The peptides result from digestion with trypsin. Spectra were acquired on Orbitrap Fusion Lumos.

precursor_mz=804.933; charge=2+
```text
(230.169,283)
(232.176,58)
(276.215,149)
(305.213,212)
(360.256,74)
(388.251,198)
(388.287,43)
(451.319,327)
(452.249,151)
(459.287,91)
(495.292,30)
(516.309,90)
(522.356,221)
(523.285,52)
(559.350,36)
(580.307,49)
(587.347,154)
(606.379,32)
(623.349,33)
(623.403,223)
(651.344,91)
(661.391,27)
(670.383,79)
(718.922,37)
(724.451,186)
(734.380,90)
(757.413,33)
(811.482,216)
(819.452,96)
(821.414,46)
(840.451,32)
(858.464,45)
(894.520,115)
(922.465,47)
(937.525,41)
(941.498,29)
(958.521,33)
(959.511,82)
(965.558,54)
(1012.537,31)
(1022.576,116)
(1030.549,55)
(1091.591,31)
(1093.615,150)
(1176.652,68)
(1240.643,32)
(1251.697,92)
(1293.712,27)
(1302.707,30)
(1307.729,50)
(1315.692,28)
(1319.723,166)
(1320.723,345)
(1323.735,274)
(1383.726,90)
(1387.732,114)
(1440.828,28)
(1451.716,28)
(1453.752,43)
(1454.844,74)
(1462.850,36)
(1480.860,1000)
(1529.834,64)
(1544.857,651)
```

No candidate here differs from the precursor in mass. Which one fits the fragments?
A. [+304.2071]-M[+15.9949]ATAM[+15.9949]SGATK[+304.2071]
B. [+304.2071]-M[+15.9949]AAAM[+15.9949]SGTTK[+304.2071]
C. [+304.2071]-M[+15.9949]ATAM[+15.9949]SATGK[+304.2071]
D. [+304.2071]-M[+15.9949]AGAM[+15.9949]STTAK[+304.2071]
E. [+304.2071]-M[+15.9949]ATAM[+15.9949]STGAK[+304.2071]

Answer: D

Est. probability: 99%
Marked peaks:
whole tag	305.213
y1	451.319
b1	452.249
b2-CH4SO	459.287
a2	495.292
b3-CH4SO	516.309
y2	522.356
b2	523.285
b3	580.307
b4-CH4SO	587.347
y3-NH3	606.379
a4	623.349
y3	623.403
b4	651.344
y4	724.451
b5-CH4SO	734.380
y5	811.482
b6-CH4SO	821.414
y6-CH4SO	894.520
b7-CH4SO	922.465
y6-NH3	941.498
y6	958.521
y7-CH4SO	965.558
y7-NH3	1012.537
y8-CH4SO	1022.576
y9-CH4SO	1093.615